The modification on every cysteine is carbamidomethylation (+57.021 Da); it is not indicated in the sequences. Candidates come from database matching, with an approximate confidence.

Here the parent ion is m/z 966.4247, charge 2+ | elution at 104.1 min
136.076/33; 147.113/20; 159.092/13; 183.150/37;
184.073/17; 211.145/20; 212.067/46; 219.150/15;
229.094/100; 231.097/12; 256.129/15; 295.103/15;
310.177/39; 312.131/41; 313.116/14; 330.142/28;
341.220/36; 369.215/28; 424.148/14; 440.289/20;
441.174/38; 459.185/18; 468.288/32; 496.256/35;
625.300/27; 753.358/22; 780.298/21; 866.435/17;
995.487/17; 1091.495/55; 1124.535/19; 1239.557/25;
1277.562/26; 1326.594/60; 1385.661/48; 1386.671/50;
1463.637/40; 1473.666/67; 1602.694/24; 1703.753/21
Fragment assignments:
ion	m/z
b2	229.09
y11	1473.67
y10	1326.59
b2-NH3	212.07
b3-H2O	312.13
y2	310.18
b4-H2O	441.17
y3	496.26
Y immonium	136.08
b3	330.14
y4	625.30
y9	1239.56
y12	1602.69
y5	753.36
y13	1703.75
y1	147.11
y8	1124.54
b4	459.19
y6	866.44
y7	995.49
b3-NH3	313.12
W immonium	159.09
int TE	231.10
Potential peptides: {"NNTEFSDEELQEWYK": 0.99}
Precursor error: +6.6 ppm; Share of listed intensity explained: 60%; Cleavages seen: 13 of 14; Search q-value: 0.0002; Protein match: EF-hand domain-containing protein (NEMVEDRAFT_v1g86632, A7RMB5); Taxon: Nematostella vectensis; Observed mass: 1930.835 Da

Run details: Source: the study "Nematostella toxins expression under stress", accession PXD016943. The sample material stems from Nematostella vectensis. Recorded for this sample: material: whole polyps (3 females pooled); strain: North Carolina population; treatment: control (20 °C, normal conditions). The digestion used trypsin. Acquisition: HCD on Q Exactive.